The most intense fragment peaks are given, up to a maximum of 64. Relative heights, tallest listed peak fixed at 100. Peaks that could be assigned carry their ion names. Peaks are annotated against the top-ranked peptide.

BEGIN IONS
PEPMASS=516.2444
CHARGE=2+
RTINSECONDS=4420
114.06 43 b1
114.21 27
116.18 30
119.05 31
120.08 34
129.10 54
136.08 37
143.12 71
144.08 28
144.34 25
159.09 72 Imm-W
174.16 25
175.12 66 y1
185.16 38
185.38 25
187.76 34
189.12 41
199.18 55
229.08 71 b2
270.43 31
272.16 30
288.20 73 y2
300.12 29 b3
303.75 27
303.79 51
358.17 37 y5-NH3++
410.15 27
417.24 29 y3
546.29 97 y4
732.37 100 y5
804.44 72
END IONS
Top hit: [Acetyl]-ADAWEEIR
Certainty: 0.99
PTMs: acetylation on the N-terminus | Calculated mass: 1030.4720 Da | Precursor error: +2.2 ppm | Intensity explained: 44% | Bond coverage: 7 of 7 | Neutral mass: 1030.474 Da | Residues the ladder does not order: none

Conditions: Sample organism: Homo sapiens. Sample conditions: material: lung tissue, laser capture microdissected; clinical group: idiopathic pulmonary fibrosis. Protein digestion was performed with trypsin. Mass spectrometer: Q Exactive HF. Fragmentation method: HCD.